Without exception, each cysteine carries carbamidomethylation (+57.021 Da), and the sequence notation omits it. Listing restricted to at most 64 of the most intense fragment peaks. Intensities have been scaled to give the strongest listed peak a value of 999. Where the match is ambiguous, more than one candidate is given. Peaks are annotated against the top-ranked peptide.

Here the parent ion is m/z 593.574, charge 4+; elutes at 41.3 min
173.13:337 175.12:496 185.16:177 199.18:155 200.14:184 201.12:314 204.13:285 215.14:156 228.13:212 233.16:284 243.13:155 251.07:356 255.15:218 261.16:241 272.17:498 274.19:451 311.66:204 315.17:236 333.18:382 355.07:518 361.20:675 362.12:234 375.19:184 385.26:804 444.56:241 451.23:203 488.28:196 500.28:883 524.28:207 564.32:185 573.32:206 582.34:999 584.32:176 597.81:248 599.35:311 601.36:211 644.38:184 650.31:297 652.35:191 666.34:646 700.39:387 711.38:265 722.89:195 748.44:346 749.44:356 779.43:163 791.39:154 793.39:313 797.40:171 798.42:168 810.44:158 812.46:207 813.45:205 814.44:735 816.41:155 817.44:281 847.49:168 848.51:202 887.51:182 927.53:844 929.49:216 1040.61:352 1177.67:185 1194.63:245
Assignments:
- y1, 175.12
- a2, 215.14
- b2, 243.13
- int SNI, 315.17
- y11 3+, 444.56
- y11 2+, 666.34
- b6, 700.39
- y12 2+, 722.89
- y13 2+, 779.43
- b7-NH3, 797.40
- b7, 814.44
- b8, 927.53
- b9, 1040.61
Peptide: ELLTRSNIIDCLADEAILRR
Assignment confidence: 0.90
PTMs: only the fixed ones; Bond coverage: 6 of 19; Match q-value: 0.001; Neutral mass: 2370.267 Da

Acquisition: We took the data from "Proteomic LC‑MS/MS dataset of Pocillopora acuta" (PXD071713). This sample is of Pocillopora acuta origin. Experimental condition: material: whole larvae (pool of 10); time: stage 4 settler. The proteins underwent trypsin digestion. Acquired on Q Exactive HF with HCD.